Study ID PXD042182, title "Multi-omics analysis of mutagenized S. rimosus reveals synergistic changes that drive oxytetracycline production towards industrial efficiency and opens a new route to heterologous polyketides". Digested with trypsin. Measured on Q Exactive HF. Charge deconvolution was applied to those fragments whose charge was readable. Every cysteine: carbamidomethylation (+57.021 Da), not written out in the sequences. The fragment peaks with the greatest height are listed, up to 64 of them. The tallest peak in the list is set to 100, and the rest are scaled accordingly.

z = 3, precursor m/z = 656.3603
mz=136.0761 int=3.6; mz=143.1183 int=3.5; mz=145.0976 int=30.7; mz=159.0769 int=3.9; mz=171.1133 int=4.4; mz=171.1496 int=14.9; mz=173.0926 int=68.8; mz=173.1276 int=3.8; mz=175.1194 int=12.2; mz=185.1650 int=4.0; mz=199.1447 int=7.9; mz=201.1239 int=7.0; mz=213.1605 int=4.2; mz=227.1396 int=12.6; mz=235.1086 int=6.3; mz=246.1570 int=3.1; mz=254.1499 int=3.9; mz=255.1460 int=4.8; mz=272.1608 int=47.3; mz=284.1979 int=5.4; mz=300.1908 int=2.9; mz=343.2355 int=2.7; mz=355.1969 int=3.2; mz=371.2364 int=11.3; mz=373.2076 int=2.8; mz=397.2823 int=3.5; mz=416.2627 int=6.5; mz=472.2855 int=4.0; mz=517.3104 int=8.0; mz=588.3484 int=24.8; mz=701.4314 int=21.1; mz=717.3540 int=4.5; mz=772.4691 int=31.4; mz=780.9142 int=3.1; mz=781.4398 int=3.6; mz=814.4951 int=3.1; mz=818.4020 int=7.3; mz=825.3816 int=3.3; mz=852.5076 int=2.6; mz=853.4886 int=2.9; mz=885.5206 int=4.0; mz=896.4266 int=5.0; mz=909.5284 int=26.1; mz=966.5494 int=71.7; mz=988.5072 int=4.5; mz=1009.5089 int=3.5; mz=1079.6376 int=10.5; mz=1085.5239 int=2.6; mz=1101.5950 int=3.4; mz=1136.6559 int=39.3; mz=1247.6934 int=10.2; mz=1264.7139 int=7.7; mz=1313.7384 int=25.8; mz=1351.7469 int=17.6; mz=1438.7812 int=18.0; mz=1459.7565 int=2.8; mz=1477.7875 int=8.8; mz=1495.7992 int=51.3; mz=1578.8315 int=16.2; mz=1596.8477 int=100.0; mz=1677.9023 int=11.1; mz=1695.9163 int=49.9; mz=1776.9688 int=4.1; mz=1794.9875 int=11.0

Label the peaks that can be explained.
mz,ion
175.1194,y1 +R
246.1570,y2 +A
416.2627,y4 +GL
517.3104,y5 +T
588.3484,y6 +A
701.4314,y7 +I
772.4691,y8 +A
909.5284,y9 +H
966.5494,y10 +G
1079.6376,y11 +I
1136.6559,y12 +G
1264.7139,y13 +Q
1351.7469,y14 +S
1438.7812,y15 +S
1495.7992,y16 +G
1596.8477,y17 +T
1695.9163,y18 +V
1794.9875,y19 +V
173.0926,b2 +TA
272.1608,b3 +V
1247.6934,y13-NH3
1477.7875,y16-H2O
1578.8315,y17-H2O
1677.9023,y18-H2O
1776.9688,y19-H2O
254.1499,b3-H2O
145.0976,a2
143.1183,AV-CO internal
159.0769,TG internal
171.1133,AV internal
171.1496,VV-CO internal
173.1276,VT-CO internal
199.1447,VV internal
201.1239,VT internal
300.1908,VVT internal

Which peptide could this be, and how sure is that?
TAVVTGSSQGIGHAIATGLAR
Reliability: 0.99

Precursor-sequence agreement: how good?
The expected m/z is 656.3605, making the error -0.3 ppm.

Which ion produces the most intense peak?
m/z 1596.8477 is labelled y17, which refers to the last 17 residues (TGSSQGIGHAIATGLAR), charge 1+.

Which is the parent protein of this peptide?
3-oxoacyl-[acyl-carrier-protein] reductase FabG (fabG15, A0ABY3ZCI7), residues 9 to 29.

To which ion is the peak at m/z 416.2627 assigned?
mz=416.2627; ion=y4; description=the last 4 residues (GLAR), charge 1+